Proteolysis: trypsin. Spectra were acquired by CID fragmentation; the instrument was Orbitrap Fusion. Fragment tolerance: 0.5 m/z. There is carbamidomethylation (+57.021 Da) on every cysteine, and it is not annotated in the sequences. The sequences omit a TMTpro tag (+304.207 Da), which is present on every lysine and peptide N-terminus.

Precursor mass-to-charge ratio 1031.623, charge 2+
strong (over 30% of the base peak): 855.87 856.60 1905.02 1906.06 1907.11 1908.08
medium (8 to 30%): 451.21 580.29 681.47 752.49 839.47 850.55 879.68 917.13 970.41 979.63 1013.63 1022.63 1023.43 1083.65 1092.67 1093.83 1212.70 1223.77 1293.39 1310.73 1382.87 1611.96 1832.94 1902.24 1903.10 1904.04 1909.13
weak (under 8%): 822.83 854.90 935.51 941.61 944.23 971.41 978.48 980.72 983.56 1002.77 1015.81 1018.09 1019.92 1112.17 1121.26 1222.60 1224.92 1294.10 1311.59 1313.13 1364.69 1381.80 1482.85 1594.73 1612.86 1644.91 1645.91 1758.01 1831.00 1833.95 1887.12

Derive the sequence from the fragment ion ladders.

From precursor m/z 1031.623 and charge 2+, the neutral mass comes to 2061.231 Da.

y series, read from the C-terminus, beginning at water plus a proton (19.018):
y1 451.21: +432.19 = K(+304.21)
y2 580.29: +129.08 = E
y3 681.47: +101.18 = T
y4 752.49: +71.02 = A
y5 839.47: +86.98 = S
y6 970.41: +130.94 = M
y7 1083.65: +113.24 = L/I
y8 1212.70: +129.05 = E
y9 1644.91: +432.21 = K(+304.21)
From: last y ion; to: whole peptide (MH+); difference: 417.33 = L/I with the terminal +304.21

Here is the b series, read from the N-terminus and starting from a proton (1.007):
b2 850.55: +849.54 = a gap consistent with K(+304.21) + L/I, after taking off the terminal +304.21
b3 979.63: +129.08 = E
b4 1092.67: +113.04 = L/I
b5 1223.77: +131.10 = M
b6 1310.73: +86.96 = S
b7 1381.80: +71.07 = A
b8 1482.85: +101.05 = T
b9 1611.96: +129.11 = E
Last b ion to whole peptide (MH+, less water): 432.27 = K(+304.21)

So the match is LKELMSATEK, and its mass works out to 2061.233 Da. Note that the steps do not separate L from I.

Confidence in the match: 99%
What each peak is:
b5	1223.77
parent-H2O++	1022.63
y1	451.21
y5	839.47
b3	979.63
b2	850.55
y8	1212.70
b4	1092.67
b9	1611.96
y3	681.47
b6	1310.73
y7	1083.65
y2	580.29
y6	970.41
y4	752.49
b9 13C	1612.86
b8	1482.85
b7	1381.80
b3 13C	980.72
y6 13C	971.41
b5 13C	1224.92
y9	1644.91
y9 13C	1645.91
b7-NH3	1364.69
b6 13C	1311.59